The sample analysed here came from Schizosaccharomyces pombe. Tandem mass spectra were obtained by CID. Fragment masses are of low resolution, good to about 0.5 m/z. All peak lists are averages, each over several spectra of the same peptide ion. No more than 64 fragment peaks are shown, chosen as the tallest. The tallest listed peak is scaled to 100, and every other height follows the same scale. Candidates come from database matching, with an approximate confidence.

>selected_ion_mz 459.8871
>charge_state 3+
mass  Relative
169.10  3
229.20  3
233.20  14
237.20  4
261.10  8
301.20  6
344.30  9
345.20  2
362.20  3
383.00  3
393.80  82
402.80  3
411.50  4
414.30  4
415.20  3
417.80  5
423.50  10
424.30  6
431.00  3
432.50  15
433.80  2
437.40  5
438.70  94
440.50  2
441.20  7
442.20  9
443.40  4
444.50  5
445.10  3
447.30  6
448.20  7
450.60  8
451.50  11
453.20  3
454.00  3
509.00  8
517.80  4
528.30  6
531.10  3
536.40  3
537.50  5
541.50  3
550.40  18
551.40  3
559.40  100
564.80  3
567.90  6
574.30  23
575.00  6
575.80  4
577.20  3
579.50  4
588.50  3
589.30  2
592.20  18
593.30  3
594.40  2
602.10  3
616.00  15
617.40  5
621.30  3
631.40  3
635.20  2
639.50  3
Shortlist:
1) M[Oxidation]ITDDVHDFLR | 99%
PTMs: oxidation on M1; Theoretical neutral mass: 1376.6395 Da; Intensity explained: 48%; Cleavages seen: 7 of 10; Source protein: Probable mitochondrial chaperone bcs1 (SPAC644.07, Q9P6Q3); Protein positions: 219-229; Species: Schizosaccharomyces pombe; Residues the ladder does not order: D8-R11
Explained peaks:
- a2, 233.20
- b2, 261.10
- y5 2+, 344.30
- b3, 362.20
- y6 2+, 393.80
- y7-H2O 2+, 442.20
- y7 2+, 451.50
- y8 2+, 509.00
- y4, 550.40
- y4 13C, 551.40
- y9 2+, 559.40
- b5, 592.20
- b5 13C, 593.30
- y10 2+, 616.00